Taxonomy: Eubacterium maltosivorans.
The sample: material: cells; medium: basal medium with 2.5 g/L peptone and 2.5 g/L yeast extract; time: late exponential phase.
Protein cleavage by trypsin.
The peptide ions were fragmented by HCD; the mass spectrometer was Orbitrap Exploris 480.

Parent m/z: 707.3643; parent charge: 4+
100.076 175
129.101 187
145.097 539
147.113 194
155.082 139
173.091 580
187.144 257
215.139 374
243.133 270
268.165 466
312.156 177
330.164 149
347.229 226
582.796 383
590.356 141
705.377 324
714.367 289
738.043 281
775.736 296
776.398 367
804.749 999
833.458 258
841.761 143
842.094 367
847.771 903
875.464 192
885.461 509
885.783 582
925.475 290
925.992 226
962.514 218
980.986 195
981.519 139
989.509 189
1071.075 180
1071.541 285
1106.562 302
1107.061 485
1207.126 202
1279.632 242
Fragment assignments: 147.113 y1 +K, 347.229 y3 +SL, 590.356 y6 +SGV, 705.377 y7 +D, 833.458 y8 +K, 962.514 y9 +E, 582.796 y11++ +AM, 1279.632 y12 +D, 925.475 y17++, 989.509 y18++ +Q, 714.367 y19+++ +Y, 1106.562 y20++ +A, 738.043 y20+++, 775.736 y21+++ +L, 804.749 y22+++ +S, 847.771 y23+++ +E, 885.461 y24+++ +L, 173.091 b2 +AT, 129.101 y1-H2O, 215.139 y4-NH3++, 980.986 y18-NH3++, 155.082 b2-H2O, 268.165 b3-H2O, 145.097 a2, 243.133 internal LE, 312.156 internal LES-H2O, 330.164 internal LES, 1107.061 y20++ M+1
ID: ATLESLAYQTKDILDAMEKDSGVSLK (prob. 99%)
Modifications: none
Molecular formula: C122H204N30O44S
Theoretical neutral mass: 2825.4368 Da
Error: -3.1 ppm
Backbone bonds with an ion: 16 of 25
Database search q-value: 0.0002
Protein's organism: Eubacterium maltosivorans
Observed mass: 2825.428 Da
Stretches of unproven order: A1-T2, T10-L14, A16-M17, S21-V23, S24-L25